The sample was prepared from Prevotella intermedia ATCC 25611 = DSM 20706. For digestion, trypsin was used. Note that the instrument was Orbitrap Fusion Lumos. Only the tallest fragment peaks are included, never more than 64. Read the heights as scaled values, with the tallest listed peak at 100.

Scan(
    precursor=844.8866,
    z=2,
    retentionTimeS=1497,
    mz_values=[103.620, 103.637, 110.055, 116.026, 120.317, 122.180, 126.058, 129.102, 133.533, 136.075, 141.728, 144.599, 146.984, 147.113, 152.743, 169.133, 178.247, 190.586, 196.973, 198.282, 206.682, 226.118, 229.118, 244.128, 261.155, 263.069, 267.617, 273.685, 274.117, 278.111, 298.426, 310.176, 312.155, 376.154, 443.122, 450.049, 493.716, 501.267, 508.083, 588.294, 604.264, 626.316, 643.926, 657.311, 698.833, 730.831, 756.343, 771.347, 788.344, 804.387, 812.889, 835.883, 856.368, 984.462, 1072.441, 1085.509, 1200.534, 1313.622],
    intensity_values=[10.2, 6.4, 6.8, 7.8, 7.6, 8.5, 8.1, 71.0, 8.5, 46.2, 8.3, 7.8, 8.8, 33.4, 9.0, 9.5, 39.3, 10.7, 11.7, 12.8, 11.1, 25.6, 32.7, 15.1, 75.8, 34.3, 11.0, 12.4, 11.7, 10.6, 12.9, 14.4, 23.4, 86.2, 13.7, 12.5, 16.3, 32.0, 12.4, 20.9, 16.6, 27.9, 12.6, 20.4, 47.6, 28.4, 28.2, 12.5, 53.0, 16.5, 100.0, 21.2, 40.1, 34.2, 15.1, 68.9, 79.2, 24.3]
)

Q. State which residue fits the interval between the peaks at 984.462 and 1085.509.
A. Gap: 101.047 | Match: threonine (T) | Residue mass: 101.048

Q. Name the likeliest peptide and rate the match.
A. IDM(ox)IDTKDDTTYNK
Confidence: 0.99

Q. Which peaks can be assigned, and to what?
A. 147.11 = y1; 261.16 = y2; 626.32 = y5; 856.37 = y7; 984.46 = y8; 1085.51 = y9; 1200.53 = y10; 1313.62 = y11; 657.31 = y11++; 730.83 = y12++; 788.34 = y13++; 229.12 = b2; 376.15 = b3; 604.26 = b5; 129.10 = y1-H2O; 244.13 = y2-NH3; 698.83 = y12-CH4SO++; 756.34 = y13-CH4SO++; 312.16 = b3-CH4SO; 812.89 = p-CH4SO++; 835.88 = p-H2O++; 263.07 = internal-DM(ox); 278.11 = internal-YN; 136.08 = imm Y

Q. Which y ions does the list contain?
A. y1, y2, y5, y7, y8, y9, y10, y11, y12 and y13.

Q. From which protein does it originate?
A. Por secretion system protein (CLI71_08115, A0A2A6EF27), residues 789 to 802; the same sequence is also encoded elsewhere (other genes: 8).

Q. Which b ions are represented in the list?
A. b2, b3 and b5.

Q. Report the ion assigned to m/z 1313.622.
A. The signal at m/z 1313.622 corresponds to y11, namely the last 11 residues (IDTKDDTTYNK), charge 1+.